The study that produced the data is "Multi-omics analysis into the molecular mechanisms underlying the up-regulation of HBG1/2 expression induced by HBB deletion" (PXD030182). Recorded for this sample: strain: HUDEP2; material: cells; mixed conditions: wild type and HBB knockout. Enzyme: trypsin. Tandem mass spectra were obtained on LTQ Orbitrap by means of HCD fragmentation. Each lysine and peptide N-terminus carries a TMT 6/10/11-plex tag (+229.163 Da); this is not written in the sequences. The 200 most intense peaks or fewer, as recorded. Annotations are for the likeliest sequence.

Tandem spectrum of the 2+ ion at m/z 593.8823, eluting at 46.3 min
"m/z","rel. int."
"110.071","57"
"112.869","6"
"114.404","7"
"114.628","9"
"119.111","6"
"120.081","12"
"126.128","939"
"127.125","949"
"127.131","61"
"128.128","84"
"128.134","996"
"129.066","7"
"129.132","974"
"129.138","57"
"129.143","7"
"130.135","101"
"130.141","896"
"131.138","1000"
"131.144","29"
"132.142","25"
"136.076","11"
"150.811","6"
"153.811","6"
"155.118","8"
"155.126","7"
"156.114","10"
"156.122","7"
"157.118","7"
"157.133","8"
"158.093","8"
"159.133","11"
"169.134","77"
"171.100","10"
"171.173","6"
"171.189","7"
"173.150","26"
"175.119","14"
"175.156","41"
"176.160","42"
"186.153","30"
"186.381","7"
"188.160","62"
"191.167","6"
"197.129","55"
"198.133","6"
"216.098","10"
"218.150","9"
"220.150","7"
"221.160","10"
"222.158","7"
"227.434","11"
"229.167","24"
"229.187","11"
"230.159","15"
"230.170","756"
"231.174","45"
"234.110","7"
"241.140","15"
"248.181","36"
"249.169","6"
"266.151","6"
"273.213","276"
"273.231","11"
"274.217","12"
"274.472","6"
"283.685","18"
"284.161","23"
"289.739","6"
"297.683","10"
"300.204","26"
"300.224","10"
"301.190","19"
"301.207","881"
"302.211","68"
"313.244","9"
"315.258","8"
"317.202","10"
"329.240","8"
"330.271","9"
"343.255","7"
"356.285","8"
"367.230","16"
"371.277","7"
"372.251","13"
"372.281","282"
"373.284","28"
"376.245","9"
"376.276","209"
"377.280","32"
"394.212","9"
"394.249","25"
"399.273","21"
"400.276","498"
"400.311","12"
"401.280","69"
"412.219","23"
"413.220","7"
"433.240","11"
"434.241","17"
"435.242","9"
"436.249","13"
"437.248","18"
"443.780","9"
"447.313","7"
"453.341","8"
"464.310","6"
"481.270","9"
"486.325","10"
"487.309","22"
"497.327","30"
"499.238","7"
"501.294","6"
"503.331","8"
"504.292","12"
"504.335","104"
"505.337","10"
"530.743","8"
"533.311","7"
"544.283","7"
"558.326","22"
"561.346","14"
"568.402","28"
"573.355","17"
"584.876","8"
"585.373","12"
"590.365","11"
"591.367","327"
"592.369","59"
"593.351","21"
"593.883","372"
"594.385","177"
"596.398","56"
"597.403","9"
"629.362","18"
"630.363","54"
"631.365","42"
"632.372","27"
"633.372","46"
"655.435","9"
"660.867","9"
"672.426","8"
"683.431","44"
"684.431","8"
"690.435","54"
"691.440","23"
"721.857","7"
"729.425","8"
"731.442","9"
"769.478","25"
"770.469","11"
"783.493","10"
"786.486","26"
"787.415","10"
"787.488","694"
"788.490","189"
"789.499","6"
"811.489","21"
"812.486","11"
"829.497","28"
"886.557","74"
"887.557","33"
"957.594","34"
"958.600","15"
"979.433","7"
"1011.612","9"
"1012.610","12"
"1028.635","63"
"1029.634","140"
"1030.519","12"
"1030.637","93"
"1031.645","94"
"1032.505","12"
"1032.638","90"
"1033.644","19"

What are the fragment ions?
| m/z | ion |
|---|---|
| 376.276 | y1 +K |
| 504.335 | y2 +Q |
| 591.367 | y3 +S |
| 690.435 | y4 +V |
| 787.488 | y5 +P |
| 394.249 | y5(2+) |
| 886.557 | y6 +V |
| 443.780 | y6(2+) |
| 301.207 | b1 +A |
| 400.276 | b2 +V |
| 497.327 | b3 +P |
| 596.398 | b4 +V |
| 683.431 | b5 +S |
| 811.489 | b6 +Q |
| 486.325 | y2-18 |
| 487.309 | y2-17 |
| 573.355 | y3-18 |
| 672.426 | y4-18 |
| 769.478 | y5-18 |
| 273.213 | a1 |
| 372.281 | a2 |
| 568.402 | a4 |
| 655.435 | a5 |
| 783.493 | a6 |
| 584.876 | precursor-18(2+) |
| 585.373 | precursor-17(2+) |
| 593.883 | precursor(2+) |
| 169.134 | int. VP-28 |
| 197.129 | int. VP |
| 216.098 | int. SQ |
| 266.151 | int. PVS-18 |
| 284.161 | int. PVS |
| 412.219 | int. PVSQ |
| 230.170 | whole tag |
| 126.128 | reporter |
| 127.125 | reporter |
| 127.131 | reporter |
| 128.128 | reporter |
| 128.134 | reporter |
| 129.132 | reporter |
| 129.138 | reporter |
| 129.143 | reporter |
| 130.135 | reporter |
| 130.141 | reporter |
| 131.138 | reporter |
| 131.144 | reporter |
| 132.142 | reporter 13C |
| 198.133 | int. VP 13C |
| 231.174 | whole tag 13C |
| 274.217 | a1 13C |
| 302.211 | b1 13C |
| 373.284 | a2 13C |
| 377.280 | y1 13C |
| 401.280 | b2 13C |
| 413.220 | int. PVSQ 13C |
| 505.337 | y2 13C |
| 592.369 | y3 13C |
| 594.385 | precursor(2+) 13C |
| 597.403 | b4 13C |
| 684.431 | b5 13C |
| 691.440 | y4 13C |
| 788.490 | y5 13C |
| 789.499 | y5 13C2 |
| 812.486 | b6 13C |
| 887.557 | y6 13C |

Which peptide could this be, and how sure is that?
#1 AVPVSQK | 0.99

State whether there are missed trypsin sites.
No site was missed.

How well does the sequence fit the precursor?
With a calculated m/z of 593.8816, the error comes to +1.1 ppm.

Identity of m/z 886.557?
It is y6 at m/z 886.557: the last 6 residues (VPVSQK), charge 1+.